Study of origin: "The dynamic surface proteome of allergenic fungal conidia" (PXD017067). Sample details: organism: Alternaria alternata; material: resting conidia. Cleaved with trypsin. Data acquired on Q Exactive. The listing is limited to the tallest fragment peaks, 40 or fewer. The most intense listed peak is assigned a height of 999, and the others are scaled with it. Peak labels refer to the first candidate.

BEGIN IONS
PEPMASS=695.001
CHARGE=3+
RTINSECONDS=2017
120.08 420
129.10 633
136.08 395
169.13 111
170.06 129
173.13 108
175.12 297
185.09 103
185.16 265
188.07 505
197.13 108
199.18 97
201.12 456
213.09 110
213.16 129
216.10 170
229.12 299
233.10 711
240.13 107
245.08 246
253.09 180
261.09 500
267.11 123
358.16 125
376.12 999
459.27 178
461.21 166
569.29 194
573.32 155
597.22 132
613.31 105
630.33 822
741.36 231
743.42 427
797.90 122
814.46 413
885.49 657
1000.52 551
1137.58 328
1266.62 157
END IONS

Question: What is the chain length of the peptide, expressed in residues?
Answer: A total of 20 residues.

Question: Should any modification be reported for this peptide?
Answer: No modification to report.

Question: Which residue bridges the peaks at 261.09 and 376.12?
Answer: The observed gap, 115.03, agrees with the residue mass of aspartate (D), 115.03.

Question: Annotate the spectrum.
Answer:
* 173.13 = int. IS-28
* 175.12 = y1
* 201.12 = int. IS
* 216.10 = int. SQ
* 229.12 = int. DI
* 233.10 = a2
* 245.08 = int. ED
* 253.09 = int. HD
* 261.09 = b2
* 267.11 = int. EH
* 358.16 = int. EDI
* 376.12 = b3
* 459.27 = y5
* 569.29 = y12^2+
* 573.32 = y6
* 613.31 = y7-17
* 630.33 = y7
* 741.36 = y15^2+
* 743.42 = y8
* 797.90 = y16^2+
* 814.46 = y9
* 885.49 = y10
* 1000.52 = y11
* 1137.58 = y12
* 1266.62 = y13

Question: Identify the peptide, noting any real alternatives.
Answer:
#1 MEDIISQEHDAALGNGGLGR (prob. 99%)

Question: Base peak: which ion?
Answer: At m/z 376.12 the ion is b3, which denotes the first 3 residues (MED), charge 1+.

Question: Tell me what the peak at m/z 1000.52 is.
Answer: It is y11 at m/z 1000.52: the last 11 residues (DAALGNGGLGR), charge 1+.

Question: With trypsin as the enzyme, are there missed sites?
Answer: No missed cleavages.